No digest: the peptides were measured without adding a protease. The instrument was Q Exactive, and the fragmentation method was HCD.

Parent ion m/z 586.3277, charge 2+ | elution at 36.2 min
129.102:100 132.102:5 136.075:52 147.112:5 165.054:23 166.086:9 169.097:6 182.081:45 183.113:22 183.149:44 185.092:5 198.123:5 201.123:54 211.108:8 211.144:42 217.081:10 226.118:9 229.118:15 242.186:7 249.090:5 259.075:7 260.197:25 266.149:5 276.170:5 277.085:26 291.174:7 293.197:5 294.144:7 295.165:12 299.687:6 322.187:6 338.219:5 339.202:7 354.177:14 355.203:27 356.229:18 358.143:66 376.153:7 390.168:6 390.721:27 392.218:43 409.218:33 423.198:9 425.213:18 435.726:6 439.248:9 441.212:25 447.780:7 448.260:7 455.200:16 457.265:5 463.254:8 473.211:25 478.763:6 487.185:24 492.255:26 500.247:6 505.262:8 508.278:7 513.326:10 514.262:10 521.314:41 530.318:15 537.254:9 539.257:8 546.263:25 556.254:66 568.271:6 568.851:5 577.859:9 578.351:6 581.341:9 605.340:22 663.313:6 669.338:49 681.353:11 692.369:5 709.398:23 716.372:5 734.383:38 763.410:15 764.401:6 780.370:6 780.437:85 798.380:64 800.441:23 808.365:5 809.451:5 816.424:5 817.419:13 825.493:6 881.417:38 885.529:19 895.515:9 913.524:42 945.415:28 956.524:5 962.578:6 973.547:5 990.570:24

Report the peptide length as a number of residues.
10 residues.

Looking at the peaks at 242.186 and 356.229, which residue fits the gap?
The two peaks differ by 114.043; this matches asparagine (N), residue mass 114.043.

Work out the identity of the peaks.
* 182.081 = y1
* 295.165 = y2
* 392.218 = y3
* 463.254 = y4
* 816.424 = y7
* 242.186 = b2
* 356.229 = b3
* 581.341 = b5
* 291.174 = b5++
* 709.398 = b6
* 355.203 = b6++
* 780.437 = b7
* 390.721 = b7++
* 439.248 = b8++
* 990.570 = b9
* 338.219 = b3-H2O
* 339.202 = b3-NH3
* 692.369 = b6-NH3
* 763.410 = b7-NH3
* 973.547 = b9-NH3
* 962.578 = a9
* 354.177 = internal PQQ
* 425.213 = internal PQQA
* 136.075 = imm Y

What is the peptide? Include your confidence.
KLNPQQAPLY
Conf.: 99%

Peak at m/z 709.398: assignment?
The ion at m/z 709.398 is b6, corresponding to the first 6 residues (KLNPQQ), charge 1+.

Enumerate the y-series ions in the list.
y1, y2, y3, y4 and y7.

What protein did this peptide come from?
A-kinase anchor protein 13 (AKAP13, Q12802), residues 2 to 11.

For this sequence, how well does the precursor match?
Against the calculated m/z of 586.3271, the error is +1.0 ppm.